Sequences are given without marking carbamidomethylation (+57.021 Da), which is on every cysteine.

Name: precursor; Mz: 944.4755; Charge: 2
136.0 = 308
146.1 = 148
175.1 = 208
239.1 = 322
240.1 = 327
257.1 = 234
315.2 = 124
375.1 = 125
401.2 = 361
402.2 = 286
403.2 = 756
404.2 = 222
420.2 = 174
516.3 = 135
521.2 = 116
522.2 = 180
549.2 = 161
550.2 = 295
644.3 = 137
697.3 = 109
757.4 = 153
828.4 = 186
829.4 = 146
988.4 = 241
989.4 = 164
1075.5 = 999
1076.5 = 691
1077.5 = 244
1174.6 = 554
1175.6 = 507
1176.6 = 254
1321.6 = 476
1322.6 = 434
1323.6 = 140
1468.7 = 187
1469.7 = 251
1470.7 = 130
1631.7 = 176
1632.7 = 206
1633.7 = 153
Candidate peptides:
1) QQYFFVSCALQDILR, 0.99
Modifications: only the fixed ones | Chemical formula: C86H130N22O24S | Intensity explained: 83% | Cleavages seen: 12 of 14 | Source protein: Alpha-1,4 glucan phosphorylase (Tery_3694, Q10YB9) | Neutral mass: 1886.936 Da
Fragment assignments: 136.0 is immonium Y, 175.1 is y1, 239.1 is b2-H2O, 240.1 is b2-NH3, 257.1 is b2, 401.2 is y3, 403.2 is b3-NH3, 404.2 is b3-NH3 isotope, 420.2 is b3, 516.3 is y4, 549.2 is b4-H2O, 550.2 is b4-NH3, 644.3 is y5, 697.3 is b5-NH3, 757.4 is y6, 828.4 is y7, 988.4 is y8, 989.4 is y8 isotope, 1075.5 is y9, 1076.5 is y9 isotope, 1174.6 is y10, 1175.6 is y10 isotope, 1321.6 is y11, 1322.6 is y11 isotope, 1468.7 is y12, 1469.7 is b12-H2O, 1470.7 is b12-H2O isotope, 1631.7 is y13, 1632.7 is y13 isotope

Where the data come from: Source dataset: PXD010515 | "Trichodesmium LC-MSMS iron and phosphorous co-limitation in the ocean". Sample organism: Trichodesmium erythraeum IMS101. Proteins extracted, embedded in polyacrylamide tube gel, reduced, alkylated, trypsin digested, peptides extracted; label-free LC-MS/MS on Orbitrap Fusion. Experimental condition: strain: IMS101. The enzyme used for digestion was trypsin. Instrument = Orbitrap Fusion. MS2 resolution: low (0.5 m/z tolerance).